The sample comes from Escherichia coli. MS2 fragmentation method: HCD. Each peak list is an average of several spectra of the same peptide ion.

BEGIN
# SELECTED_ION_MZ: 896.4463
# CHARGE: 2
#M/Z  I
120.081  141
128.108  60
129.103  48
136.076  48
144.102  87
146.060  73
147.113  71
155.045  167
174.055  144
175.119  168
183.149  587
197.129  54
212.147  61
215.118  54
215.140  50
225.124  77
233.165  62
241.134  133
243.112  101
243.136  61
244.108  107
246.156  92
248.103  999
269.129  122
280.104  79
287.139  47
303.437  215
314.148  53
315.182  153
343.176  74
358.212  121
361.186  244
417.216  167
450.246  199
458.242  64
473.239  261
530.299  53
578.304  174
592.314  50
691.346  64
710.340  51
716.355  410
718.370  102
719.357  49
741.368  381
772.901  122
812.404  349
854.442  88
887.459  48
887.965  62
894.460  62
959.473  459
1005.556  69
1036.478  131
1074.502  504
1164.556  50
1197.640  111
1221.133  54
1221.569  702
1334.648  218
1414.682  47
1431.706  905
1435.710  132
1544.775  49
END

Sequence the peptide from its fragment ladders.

The uncharged mass of the precursor at m/z 896.4463 (2+) is 1790.878 Da.

y ladder (C-terminus first), start = water + proton (19.018):
y1 175.119: +156.101 = R
y2 246.156: +71.037 = A
y4 450.246: +204.090 = perhaps F + G (order unknown)
y5 578.304: +128.058 = Q
y6 741.368: +163.064 = Y
y7 812.404: +71.036 = A
y8 959.473: +147.069 = F
y9 1074.502: +115.029 = D
y10 1221.569: +147.067 = F
y11 1334.648: +113.079 = L/I
y12 1431.706: +97.058 = P
From the last y ion to the whole peptide (MH+): 360.18 = a gap, not read here

b ladder as read from the N-terminus, with a proton (1.007) as the base:
b(n) 248.103: +247.096 = a gap, not read here
b(n) 361.186: +113.083 = L/I
b(n) 458.242: +97.056 = P

Putting the steps together: (247.096 Da)LPLFDFAYQ(204.090 Da)AR. This is not a full sequence. Each L may be isoleucine.

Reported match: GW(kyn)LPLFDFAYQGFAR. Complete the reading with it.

GW(kyn) accounts for the 247.096 gap (calc. 247.096).
GF accounts for the 204.090 gap (calc. 204.090).
Total: 1790.878 Da calculated, 1790.878 Da from the precursor.

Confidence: confident, 99%
Fragment ions:
| m/z | ion |
|---|---|
| 120.081 | imm(F) |
| 136.076 | imm(Y) |
| 175.119 | y(1) |
| 246.156 | y(2) |
| 248.103 | b(2) |
| 343.176 | b(3)-H2O |
| 358.212 | internal PLF |
| 361.186 | b(3) |
| 450.246 | y(4) |
| 458.242 | b(4) |
| 473.239 | internal PLFD |
| 578.304 | y(5) |
| 691.346 | internal PLFDFA |
| 716.355 | y(12) 2+ |
| 741.368 | y(6) |
| 772.901 | y(13) 2+ |
| 812.404 | y(7) |
| 959.473 | y(8) |
| 1074.502 | y(9) |
| 1221.569 | y(10) |
| 1334.648 | y(11) |
| 1414.682 | y(12)-NH3 |
| 1431.706 | y(12) |